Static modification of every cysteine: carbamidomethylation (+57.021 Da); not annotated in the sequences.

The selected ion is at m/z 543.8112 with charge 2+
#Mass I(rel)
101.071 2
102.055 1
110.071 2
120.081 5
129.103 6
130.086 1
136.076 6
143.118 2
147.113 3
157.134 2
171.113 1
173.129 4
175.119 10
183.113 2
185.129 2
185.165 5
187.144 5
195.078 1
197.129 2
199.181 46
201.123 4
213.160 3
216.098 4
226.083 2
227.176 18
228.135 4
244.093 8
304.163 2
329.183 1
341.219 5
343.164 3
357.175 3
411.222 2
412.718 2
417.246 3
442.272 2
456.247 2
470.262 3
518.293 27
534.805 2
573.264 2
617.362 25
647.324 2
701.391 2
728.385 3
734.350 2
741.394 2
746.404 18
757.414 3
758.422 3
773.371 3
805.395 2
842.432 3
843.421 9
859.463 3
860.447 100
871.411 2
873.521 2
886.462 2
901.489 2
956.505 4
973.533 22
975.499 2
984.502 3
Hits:
1. ILNEVTIER 99%
Formula: C47H83N13O16
Monoisotopic mass: 1085.6081 Da
Error: -0.2 ppm
Matched intensity: 78%
Cleavages seen: 8 of 8
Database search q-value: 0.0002
Precursor neutral mass: 1085.608 Da
Stretches of unproven order: none
Marked peaks: 102.055 imm E, 173.129 int(VT-CO), 175.119 y1, 183.113 int(VT-H2O), 199.181 a2, 201.123 int(VT), 216.098 int(NE-CO), 226.083 int(NE-H2O), 227.176 b2, 228.135 int(LN), 244.093 int(NE), 304.163 y2, 341.219 b3, 343.164 int(NEV), 357.175 int(LNE), 417.246 y3, 456.247 int(LNEV), 470.262 b4, 518.293 y4, 534.805 precursor-H2O(2+), 617.362 y5, 746.404 y6, 842.432 y7-H2O, 843.421 y7-NH3, 860.447 y7, 956.505 y8-NH3, 973.533 y8

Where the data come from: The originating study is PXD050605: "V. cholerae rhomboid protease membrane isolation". Sample source (organism): Vibrio cholerae O1 biovar El Tor str. N16961. Conditions of this sample: strain: N16961; material: membrane fraction; fraction: gel band 10. Digestion protease: trypsin. Instrument = Orbitrap Fusion Lumos.